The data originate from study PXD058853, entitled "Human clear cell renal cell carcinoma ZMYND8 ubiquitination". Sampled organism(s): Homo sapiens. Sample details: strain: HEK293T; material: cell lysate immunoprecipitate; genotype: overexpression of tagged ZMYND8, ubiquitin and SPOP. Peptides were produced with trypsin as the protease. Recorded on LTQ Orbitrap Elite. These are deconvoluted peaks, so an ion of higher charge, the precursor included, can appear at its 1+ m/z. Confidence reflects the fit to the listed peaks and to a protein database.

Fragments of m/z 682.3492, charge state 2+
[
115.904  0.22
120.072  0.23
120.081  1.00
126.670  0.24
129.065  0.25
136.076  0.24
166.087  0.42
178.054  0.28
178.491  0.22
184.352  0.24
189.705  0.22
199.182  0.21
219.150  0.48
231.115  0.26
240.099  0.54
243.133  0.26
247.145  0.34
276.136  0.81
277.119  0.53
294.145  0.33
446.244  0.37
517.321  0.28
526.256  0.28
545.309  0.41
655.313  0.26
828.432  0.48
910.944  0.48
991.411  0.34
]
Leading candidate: FVAQVGPEIEQF
ID confidence: 99%
PTMs: none
Calculated monoisotopic mass: 1362.6820 Da
Matched intensity: 53%
Cleavages seen: 6 of 11
Source protein: SURP and G-patch domain-containing protein 2 (SUGP2, Q8IX01)
Taxon: Homo sapiens
Measured neutral mass: 1362.684 Da
Peptide ends: one end was not made by the enzyme
Peak labels:
[
115.904  0.22 (?)
120.072  0.23 (?)
120.081  1.00 (Imm-F)
126.670  0.24 (?)
129.065  0.25 (?)
136.076  0.24 (?)
166.087  0.42 (y1+)
178.054  0.28 (?)
178.491  0.22 (?)
184.352  0.24 (?)
189.705  0.22 (?)
199.182  0.21 (?)
219.150  0.48 (a2+)
231.115  0.26 (?)
240.099  0.54 (?)
243.133  0.26 (int(EI))
247.145  0.34 (b2+)
276.136  0.81 (y2-H2O+)
277.119  0.53 (y2-NH3+)
294.145  0.33 (y2+)
446.244  0.37 (b4+)
517.321  0.28 (?)
526.256  0.28 (?)
545.309  0.41 (b5+)
655.313  0.26 (?)
828.432  0.48 (b8+)
910.944  0.48 (?)
991.411  0.34 (?)
]